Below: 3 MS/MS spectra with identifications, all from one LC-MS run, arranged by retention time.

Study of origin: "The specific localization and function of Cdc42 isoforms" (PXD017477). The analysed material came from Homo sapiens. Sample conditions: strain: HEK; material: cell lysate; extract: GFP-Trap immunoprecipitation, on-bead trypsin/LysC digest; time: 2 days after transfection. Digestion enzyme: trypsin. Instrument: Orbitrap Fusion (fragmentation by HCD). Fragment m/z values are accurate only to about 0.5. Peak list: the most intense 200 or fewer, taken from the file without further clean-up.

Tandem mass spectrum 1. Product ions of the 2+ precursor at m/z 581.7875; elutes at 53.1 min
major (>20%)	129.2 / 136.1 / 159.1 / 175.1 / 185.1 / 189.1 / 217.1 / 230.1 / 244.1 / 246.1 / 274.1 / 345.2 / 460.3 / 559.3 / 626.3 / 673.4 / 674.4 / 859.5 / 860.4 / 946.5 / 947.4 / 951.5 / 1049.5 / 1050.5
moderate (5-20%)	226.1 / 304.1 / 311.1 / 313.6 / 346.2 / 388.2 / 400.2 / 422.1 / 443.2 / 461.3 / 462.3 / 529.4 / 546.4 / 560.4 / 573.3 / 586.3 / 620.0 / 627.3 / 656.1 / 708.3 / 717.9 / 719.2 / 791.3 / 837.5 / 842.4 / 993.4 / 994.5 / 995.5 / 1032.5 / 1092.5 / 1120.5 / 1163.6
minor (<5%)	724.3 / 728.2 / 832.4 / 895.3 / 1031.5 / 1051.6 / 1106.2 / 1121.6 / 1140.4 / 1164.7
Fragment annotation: y_1 = 175.1 | y_3 = 345.2 | y_4 = 460.3 | y_5 = 559.3 | y_6 = 673.4 | y_7 = 859.5 | y_8 = 946.5 | y_9 = 1049.5 | b_2 = 217.1 | b_3 = 304.1 | y_4-NH3 = 443.2 | y_7-NH3 = 842.4 | y_9-H2O = 1031.5 | y_9-NH3 = 1032.5 | b_5-H2O = 586.3 | a_2 = 189.1 | immonium W = 159.1 | y_4 M+1 = 461.3 | y_5 M+1 = 560.4 | y_6 M+1 = 674.4 | y_7 M+1 = 860.4 | y_8 M+1 = 947.4 | y_9 M+1 = 1050.5
Best hit: ICSWNVDGLR, probability 90%

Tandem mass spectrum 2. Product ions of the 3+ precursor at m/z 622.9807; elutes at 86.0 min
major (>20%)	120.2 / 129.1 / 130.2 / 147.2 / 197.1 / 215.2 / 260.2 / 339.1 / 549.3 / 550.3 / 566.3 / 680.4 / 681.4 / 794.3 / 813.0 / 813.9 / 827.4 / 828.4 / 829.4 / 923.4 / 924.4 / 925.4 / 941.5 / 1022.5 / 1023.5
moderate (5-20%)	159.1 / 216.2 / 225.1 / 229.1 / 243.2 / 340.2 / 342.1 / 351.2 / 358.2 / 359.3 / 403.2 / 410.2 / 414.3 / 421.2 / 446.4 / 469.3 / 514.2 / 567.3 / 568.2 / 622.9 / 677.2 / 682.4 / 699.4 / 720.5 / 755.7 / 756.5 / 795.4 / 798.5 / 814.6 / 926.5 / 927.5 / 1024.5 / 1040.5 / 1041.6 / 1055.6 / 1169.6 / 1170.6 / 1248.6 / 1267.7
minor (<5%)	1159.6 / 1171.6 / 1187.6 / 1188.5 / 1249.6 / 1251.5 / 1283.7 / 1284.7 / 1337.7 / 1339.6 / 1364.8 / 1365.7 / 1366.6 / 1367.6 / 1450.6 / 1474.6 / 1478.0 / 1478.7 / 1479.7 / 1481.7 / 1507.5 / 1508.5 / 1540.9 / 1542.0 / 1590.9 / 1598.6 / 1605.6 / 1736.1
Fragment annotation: y_1 = 147.2 | y_2 = 260.2 | y_3 = 359.3 | y_4 = 446.4 | y_5 = 549.3 | y_6 = 680.4 | y_7 = 827.4 | y_7++ = 414.3 | y_9 = 1055.6 | y_11 = 1283.7 | y_12++ = 720.5 | y_13++ = 755.7 | y_14++ = 813.0 | b_8 = 941.5 | b_9 = 1040.5 | b_10 = 1187.6 | y_1-H2O = 129.1 | b_2-H2O = 225.1 | b_3-H2O = 339.1 | b_4-H2O = 410.2 | b_5-H2O = 566.3 | b_7-H2O = 794.3 | b_8-H2O = 923.4 | b_9-H2O = 1022.5 | a_2 = 215.2 | b_2 or y_2-NH3 = 243.2 | immonium F = 120.2 | y_5 M+1 = 550.3 | y_7 M+1 = 828.4 | b_8-H2O M+1 = 924.4 | b_9-H2O M+1 = 1023.5 | b_9 M+1 = 1041.6
Best hit: ELNARPMEVFMCSVLK, probability 90%

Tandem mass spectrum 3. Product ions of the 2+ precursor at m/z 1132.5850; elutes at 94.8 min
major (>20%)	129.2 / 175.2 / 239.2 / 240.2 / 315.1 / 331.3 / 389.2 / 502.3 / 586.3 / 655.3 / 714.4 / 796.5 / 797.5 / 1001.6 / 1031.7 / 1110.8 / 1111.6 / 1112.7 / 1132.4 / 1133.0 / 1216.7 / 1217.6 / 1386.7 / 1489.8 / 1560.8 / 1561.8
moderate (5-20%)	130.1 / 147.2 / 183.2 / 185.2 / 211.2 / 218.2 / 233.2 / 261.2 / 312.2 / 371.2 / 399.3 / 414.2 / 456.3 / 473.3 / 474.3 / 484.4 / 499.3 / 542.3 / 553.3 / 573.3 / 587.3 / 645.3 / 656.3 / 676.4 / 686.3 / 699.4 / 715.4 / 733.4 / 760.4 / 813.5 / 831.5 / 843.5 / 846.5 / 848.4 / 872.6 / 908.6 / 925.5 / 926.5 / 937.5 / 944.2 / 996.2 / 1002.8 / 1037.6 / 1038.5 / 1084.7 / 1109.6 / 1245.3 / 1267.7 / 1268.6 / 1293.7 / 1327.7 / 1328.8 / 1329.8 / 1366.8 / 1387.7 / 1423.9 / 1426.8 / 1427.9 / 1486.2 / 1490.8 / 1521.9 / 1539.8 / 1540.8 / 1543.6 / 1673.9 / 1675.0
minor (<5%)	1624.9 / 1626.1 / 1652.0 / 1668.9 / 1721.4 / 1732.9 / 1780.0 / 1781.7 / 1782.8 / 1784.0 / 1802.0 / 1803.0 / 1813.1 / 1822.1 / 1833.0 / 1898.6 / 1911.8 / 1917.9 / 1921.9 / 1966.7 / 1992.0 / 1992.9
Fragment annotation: y_1 = 147.2 | y_2 = 218.2 | y_3 = 331.3 | y_6 = 645.3 | y_7 = 760.4 | y_8 = 831.5 | y_10 = 1001.6 | y_12 = 1216.7 | y_13 = 1329.8 | y_14 = 1386.7 | y_15 = 1489.8 | y_16 = 1560.8 | y_17 = 1673.9 | y_18 = 1802.0 | y_20++ = 1031.7 | y_1-H2O = 129.2 | y_8-H2O = 813.5 | y_9-H2O = 926.5 | y_11-H2O = 1111.6 | b_5-H2O = 573.3 | b_6-H2O = 686.3 | a_2 = 175.2 | a_6 = 676.4 | y_10 M+1 = 1002.8 | y_11-H2O M+1 = 1112.7 | y_12 M+1 = 1217.6 | y_14 M+1 = 1387.7 | y_15 M+1 = 1490.8 | y_16 M+1 = 1561.8 | y_17 M+1 = 1675.0 | y_18 M+1 = 1803.0
Best hit: TTPYQIACGISQGLADNTVIAK, probability 90%